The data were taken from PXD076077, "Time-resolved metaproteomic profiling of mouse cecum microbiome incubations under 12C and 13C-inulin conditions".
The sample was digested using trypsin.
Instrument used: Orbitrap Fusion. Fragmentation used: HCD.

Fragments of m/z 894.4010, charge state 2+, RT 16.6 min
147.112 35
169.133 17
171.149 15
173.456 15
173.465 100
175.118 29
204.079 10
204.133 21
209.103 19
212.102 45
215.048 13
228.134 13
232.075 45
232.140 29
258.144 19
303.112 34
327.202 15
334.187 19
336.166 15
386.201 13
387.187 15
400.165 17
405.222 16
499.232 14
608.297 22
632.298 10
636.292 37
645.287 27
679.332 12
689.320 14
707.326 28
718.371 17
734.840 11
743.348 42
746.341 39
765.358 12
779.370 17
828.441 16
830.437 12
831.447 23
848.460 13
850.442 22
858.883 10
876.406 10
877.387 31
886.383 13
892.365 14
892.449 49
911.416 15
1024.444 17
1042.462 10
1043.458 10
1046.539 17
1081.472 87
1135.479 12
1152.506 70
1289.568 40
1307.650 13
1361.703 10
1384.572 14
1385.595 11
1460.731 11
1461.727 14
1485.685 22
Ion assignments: 147.112 = y1 +K; 632.298 = y6; 689.320 = y7 +G; 746.341 = y8 +G; 877.387 = y9 +M; 1024.444 = y10 +F; 1081.472 = y11 +G; 1152.506 = y12 +A; 1289.568 = y13 +H; 645.287 = y13 2+; 1485.685 = y15 +PV; 743.348 = y15 2+; 858.883 = y17 2+ +C(cam)A; 232.075 = b2 +AC(cam); 303.112 = b3 +A; 400.165 = b4 +P; 499.232 = b5 +V; 636.292 = b6 +H; 707.326 = b7 +A; 911.416 = b9 +GF; 1042.462 = b10 +M; 1384.572 = b15; 258.144 = y2-H2O; 386.201 = y3-H2O; 387.187 = y3-NH3; 1135.479 = y12-NH3; 734.840 = y15-NH3 2+; 204.079 = a2; 608.297 = a6; 679.332 = a7; 209.103 = int. HA; 334.187 = int. PVH; 405.222 = int. APVH; 1043.458 = b10 13C
Call: AC(cam)APVHAGFMGGGGNQEK - firm, 99%
Formula: C74H114N24O24S2; Mass error: -0.3 ppm; Matched intensity: 57%; Backbone bonds with an ion: 14 of 17; Precursor neutral mass: 1786.787 Da